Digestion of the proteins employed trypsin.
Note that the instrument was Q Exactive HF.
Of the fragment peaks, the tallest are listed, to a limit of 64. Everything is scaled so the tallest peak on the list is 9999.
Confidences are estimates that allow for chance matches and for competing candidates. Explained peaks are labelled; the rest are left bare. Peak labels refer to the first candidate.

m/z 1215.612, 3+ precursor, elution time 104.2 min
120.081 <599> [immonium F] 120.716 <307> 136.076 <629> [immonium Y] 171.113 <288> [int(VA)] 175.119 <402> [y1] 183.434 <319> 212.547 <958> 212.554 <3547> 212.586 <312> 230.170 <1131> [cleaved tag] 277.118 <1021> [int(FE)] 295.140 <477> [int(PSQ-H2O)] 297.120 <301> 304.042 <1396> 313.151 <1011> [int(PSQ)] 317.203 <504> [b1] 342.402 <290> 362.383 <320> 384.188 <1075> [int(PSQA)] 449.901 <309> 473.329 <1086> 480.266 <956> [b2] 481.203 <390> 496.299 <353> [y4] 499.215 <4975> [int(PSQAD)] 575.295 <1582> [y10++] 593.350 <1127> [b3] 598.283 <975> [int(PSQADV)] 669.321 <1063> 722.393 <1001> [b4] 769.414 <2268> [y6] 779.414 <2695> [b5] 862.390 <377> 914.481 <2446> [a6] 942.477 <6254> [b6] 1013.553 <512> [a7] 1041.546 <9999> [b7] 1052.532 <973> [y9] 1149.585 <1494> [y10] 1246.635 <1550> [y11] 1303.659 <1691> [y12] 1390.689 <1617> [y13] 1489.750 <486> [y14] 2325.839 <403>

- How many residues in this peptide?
  The peptide has 32 residues.

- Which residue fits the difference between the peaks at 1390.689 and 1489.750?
  Between the peaks lies a gap of 99.061, matching valine (V), for which the residue mass is 99.068.

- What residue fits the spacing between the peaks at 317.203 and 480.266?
  Observed 163.063, residue mass 163.063, matched to tyrosine (Y).

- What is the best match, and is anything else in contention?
  (+229.16)-SYIEGYVPSQADVAVFEAVSGPPPADLC(+57.02)HALR
Confidence: near certain
Other candidates: none

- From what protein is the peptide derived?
  Elongation factor 1-beta (Eef1b, O70251), residues 23 to 54.